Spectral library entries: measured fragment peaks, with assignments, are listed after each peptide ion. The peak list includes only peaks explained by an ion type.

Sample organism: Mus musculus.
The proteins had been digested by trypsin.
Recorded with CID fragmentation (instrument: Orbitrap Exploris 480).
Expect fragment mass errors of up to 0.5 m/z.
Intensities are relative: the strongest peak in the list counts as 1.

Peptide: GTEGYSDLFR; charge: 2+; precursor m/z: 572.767
1) 175.0 <0.03> (y(1))
2) 270.2 <0.03> (b(3)-H2O)
3) 322.2 <0.08> (y(2))
4) 490.1 <0.07> (b(5)-H2O)
5) 493.8 <0.07> (y(8)++)
6) 508.1 <0.04> (b(5))
7) 550.4 <0.09> (y(4))
8) 564.0 <1.00> (p-H2O++)
9) 637.3 <0.14> (y(5))
10) 638.3 <0.06> (y(5) isotope)
11) 710.4 <0.09> (b(7))
12) 800.5 <0.05> (y(6))
13) 801.6 <0.03> (y(6) isotope)
14) 805.3 <0.03> (b(8)-H2O)
15) 823.5 <0.03> (b(8))
16) 857.4 <0.17> (y(7))
17) 858.5 <0.05> (y(7) isotope)
18) 969.6 <0.04> (y(8)-NH3)
19) 986.7 <0.04> (y(8))
Confidence: firm, 99%

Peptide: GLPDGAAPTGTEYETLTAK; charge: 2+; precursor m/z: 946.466
1) 511.3 <0.03> (b(6))
2) 554.4 <0.12> (a(7))
3) 564.3 <0.04> (b(7)-H2O)
4) 582.2 <0.14> (b(7))
5) 583.3 <0.03> (b(7) isotope)
6) 825.5 <0.02> (y(7))
7) 837.5 <0.03> (b(10))
8) 852.5 <0.14> (y(17)-H2O++)
9) 861.6 <1.00> (y(17)++)
10) 1310.7 <0.71> (y(12))
11) 1311.7 <0.25> (y(12) isotope)
12) 1381.7 <0.14> (y(13))
13) 1382.9 <0.05> (y(13) isotope)
14) 1509.7 <0.04> (y(15))
15) 1573.8 <0.02> (b(16))
Confidence: firm, 99%